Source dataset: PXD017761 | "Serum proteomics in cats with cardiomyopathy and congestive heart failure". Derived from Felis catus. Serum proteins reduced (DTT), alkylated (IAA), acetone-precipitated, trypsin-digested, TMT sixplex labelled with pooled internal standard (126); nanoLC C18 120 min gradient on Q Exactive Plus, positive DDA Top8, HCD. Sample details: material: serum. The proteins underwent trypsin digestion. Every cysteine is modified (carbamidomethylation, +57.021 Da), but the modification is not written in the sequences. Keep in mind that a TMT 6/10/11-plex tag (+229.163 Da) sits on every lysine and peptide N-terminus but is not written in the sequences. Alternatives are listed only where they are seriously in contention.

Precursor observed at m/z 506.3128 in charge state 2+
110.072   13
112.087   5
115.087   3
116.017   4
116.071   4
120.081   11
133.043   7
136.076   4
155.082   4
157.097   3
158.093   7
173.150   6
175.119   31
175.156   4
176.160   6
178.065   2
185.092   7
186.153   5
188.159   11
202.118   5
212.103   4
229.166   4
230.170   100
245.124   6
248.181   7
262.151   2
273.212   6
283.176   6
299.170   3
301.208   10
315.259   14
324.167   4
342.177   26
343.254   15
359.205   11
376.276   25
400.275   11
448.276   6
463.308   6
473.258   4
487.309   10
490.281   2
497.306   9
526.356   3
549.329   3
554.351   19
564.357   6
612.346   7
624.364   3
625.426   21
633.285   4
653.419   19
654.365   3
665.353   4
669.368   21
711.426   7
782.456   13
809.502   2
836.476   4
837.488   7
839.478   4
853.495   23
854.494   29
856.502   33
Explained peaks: 175.119 -> y1 | 262.151 -> y2 | 359.205 -> y3 | 612.346 -> y6 | 669.368 -> y7 | 343.254 -> b1 | 400.275 -> b2 | 554.351 -> b4 | 653.419 -> b5 | 158.093 -> y1-NH3 | 245.124 -> y2-NH3 | 342.177 -> y3-NH3 | 315.259 -> a1 | 526.356 -> a4 | 625.426 -> a5 | 497.306 -> precursor-H2O 2+ | 212.103 -> int(GPG) | 112.087 -> R-NH3 immonium | 230.170 -> intact tag
Best candidate: LGPGVPSR [99%]
Formula: C42[13C]4H79N12[15N]O12 | Monoisotopic mass: 1010.6076 Da | Measured neutral mass: 1010.611 Da | Peptide ends: one end was not made by the enzyme